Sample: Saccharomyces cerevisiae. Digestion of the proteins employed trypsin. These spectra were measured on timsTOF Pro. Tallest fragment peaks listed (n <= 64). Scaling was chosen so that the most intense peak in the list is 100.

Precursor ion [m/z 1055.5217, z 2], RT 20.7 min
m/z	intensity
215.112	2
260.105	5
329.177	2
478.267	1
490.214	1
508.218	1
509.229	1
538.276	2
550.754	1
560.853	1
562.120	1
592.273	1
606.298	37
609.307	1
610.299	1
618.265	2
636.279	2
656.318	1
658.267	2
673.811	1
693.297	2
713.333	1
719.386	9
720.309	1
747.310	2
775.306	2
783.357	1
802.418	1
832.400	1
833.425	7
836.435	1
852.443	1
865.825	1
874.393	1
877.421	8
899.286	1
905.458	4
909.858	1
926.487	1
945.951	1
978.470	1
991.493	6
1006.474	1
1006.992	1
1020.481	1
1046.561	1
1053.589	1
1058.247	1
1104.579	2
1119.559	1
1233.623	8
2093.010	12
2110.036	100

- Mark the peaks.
  y5	606.298
y6 +L	719.386
y7 +N	833.425
y9 +SA	991.493
y10 +I	1104.579
y11 +E	1233.623
y16++	852.443
b2 +VC[Carbamidomethyl]	260.105
b4 +FT	508.218
b5 +Q	636.279
b6 +G	693.297
b8 +AL	877.421
b9 +E	1006.474
b10 +I	1119.559
y2-NH3	215.112
b4-H2O	490.214
b5-H2O	618.265
b7-NH3	747.310
a9	978.470
precursor	2110.036

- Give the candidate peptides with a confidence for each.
  - VC[Carbamidomethyl]FTQGALEISANLPNYGR (prob. 99%)

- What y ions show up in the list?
  y5, y6, y7, y9, y10, y11 and y16.

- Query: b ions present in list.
  b2, b4, b5, b6, b8, b9 and b10.

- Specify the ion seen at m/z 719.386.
  mz=719.386; ion=y6; description=the last 6 residues (LPNYGR), charge 1+

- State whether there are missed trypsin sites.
  The peptide contains none.